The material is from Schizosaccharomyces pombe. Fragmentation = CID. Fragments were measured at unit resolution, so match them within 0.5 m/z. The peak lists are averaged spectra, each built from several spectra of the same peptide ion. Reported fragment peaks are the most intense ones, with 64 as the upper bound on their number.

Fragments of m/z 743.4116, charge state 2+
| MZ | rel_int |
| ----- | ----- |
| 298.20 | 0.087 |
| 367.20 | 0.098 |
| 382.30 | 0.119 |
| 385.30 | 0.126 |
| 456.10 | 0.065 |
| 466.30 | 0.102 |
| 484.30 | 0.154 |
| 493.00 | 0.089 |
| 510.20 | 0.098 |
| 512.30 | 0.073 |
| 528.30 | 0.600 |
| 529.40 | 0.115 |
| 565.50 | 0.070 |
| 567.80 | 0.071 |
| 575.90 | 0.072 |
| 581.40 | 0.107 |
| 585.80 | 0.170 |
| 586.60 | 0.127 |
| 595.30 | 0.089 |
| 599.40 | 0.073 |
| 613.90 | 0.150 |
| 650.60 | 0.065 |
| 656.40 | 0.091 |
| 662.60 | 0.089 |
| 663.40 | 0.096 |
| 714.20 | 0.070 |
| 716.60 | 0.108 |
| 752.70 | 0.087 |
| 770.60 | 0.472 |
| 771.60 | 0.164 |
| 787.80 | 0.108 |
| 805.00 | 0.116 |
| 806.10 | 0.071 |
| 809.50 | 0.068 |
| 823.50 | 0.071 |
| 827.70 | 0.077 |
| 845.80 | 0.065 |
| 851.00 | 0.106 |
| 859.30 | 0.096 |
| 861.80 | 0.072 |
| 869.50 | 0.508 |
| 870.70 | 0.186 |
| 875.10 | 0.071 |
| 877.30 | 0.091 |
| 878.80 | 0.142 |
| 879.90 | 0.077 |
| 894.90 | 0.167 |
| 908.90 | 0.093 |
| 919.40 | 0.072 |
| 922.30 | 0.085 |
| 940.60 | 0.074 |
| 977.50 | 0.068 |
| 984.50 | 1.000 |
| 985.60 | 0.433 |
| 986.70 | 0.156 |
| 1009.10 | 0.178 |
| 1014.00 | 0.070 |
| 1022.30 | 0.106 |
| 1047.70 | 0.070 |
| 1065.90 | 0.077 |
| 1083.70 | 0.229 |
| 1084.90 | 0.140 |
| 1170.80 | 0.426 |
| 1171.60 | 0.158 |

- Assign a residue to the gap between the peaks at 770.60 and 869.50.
  For a gap of 98.90, the match is valine (V), with residue mass 99.07.

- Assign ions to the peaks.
  b3-18 at 298.20 | b4-18 at 385.30 | b5-18 at 484.30 | y9^2 at 493.00 | y5 at 528.30 | y5 iso1 at 529.40 | y11^2 at 585.80 | b6-18 at 599.40 | y7 at 770.60 | y7 iso1 at 771.60 | y8 at 869.50 | b9-18 at 940.60 | y9 at 984.50 | y9 iso1 at 985.60 | y10 at 1083.70 | y11 at 1170.80

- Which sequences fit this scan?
  DTVSVDVELPGVKK (prob. 99%)

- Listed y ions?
  y5, y7, y8, y9, y10 and y11.

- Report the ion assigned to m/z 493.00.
  m/z 493.00 is due to y9^2, that is, the last 9 residues (DVELPGVKK), charge 2+.

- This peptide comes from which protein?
  Heat shock protein 16 (hsp16, O14368), residues 46 to 59.